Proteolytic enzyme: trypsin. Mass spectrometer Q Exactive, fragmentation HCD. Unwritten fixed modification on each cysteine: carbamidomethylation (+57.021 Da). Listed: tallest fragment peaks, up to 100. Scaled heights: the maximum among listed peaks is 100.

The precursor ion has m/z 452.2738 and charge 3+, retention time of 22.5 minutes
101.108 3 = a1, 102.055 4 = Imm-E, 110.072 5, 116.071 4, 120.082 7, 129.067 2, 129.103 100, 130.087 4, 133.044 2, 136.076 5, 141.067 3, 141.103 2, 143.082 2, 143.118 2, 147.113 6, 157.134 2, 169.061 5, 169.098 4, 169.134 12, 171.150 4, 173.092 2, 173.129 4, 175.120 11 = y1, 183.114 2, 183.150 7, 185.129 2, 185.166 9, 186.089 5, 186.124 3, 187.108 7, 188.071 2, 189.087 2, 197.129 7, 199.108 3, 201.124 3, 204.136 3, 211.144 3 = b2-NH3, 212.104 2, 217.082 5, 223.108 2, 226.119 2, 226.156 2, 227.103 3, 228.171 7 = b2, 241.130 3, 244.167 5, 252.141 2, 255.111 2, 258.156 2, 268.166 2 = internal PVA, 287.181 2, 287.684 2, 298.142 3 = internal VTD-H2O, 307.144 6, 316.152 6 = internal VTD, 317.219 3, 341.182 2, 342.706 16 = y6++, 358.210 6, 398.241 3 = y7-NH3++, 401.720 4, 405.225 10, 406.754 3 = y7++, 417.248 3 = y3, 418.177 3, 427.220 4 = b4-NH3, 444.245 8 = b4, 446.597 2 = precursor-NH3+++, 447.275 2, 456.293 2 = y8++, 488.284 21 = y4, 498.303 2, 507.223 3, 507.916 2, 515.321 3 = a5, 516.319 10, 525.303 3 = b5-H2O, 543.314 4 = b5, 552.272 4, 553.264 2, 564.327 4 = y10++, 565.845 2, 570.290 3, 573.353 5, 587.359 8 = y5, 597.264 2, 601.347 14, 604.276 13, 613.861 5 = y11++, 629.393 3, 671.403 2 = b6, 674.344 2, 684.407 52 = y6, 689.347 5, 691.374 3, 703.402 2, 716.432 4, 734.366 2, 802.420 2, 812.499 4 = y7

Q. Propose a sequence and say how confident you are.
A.
1. KVTDVKPVALER (confidence 99%)
Probable co-eluting peptide: TRFPVM(ox)PAECK, 3+, precursor 451.22. Ions: 147.113 -> y1, 258.156 -> b2, 307.144 -> y2, 405.225 -> b3, 507.223 -> y4, 601.347 -> b5, 604.276 -> y5